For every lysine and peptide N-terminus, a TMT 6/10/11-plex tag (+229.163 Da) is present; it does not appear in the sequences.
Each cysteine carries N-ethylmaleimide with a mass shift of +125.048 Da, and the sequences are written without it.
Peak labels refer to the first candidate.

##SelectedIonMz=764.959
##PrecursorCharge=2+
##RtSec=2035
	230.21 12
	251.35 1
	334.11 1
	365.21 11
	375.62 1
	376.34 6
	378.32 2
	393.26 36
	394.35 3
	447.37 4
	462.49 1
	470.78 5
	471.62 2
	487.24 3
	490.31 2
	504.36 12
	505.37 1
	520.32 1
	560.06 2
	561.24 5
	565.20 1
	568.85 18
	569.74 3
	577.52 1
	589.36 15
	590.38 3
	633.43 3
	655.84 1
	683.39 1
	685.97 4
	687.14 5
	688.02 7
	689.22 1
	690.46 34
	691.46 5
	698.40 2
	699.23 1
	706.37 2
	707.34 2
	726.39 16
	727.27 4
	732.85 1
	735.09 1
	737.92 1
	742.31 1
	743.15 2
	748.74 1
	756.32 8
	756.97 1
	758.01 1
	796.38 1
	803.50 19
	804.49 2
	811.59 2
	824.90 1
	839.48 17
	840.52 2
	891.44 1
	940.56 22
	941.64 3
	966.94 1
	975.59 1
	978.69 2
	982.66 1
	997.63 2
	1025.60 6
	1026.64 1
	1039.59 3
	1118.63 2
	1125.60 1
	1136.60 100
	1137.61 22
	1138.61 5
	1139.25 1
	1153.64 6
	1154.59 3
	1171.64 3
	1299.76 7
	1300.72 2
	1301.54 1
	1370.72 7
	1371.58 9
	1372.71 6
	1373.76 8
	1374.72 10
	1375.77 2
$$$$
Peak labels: y1 +K 376.34, y2 +Q 504.36, y3 +W 690.46, y4 +L 803.50, y5 +H 940.56, y5++ 470.78, y6 +V 1039.59, y7 +P 1136.60, y7++ 568.85, b1 +Y 393.26, b2 +P 490.31, b3 +V 589.36, b4 +H 726.39, b5 +L 839.48, b6 +W 1025.60, b7 +Q 1153.64, y2-NH3 487.24, a1 365.21, a3 561.24, a5 811.59, b1 isotope 394.35, y2 isotope 505.37, b3 isotope 590.38, y3 isotope 691.46, b4 isotope 727.27, y4 isotope 804.49, b5 isotope 840.52, y5 isotope 941.64, b6 isotope 1026.64, y7 isotope 1137.61, b7 isotope 1154.59
Hits:
#1 YPVHLWQK (prob. 99%)
Intensity explained: 72%; Bond coverage: 7 of 7; Protein match: Large ribosomal subunit protein bL28m (Mrpl28, Q9D1B9); Location: 6-13; Organism: Mus musculus

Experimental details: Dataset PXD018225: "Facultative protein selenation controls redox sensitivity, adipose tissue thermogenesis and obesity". Species sampled: Mus musculus. The digesting enzyme was trypsin. Spectra from LTQ Orbitrap Velos, fragmentation method CID. Fragment m/z values are accurate only to about 0.5.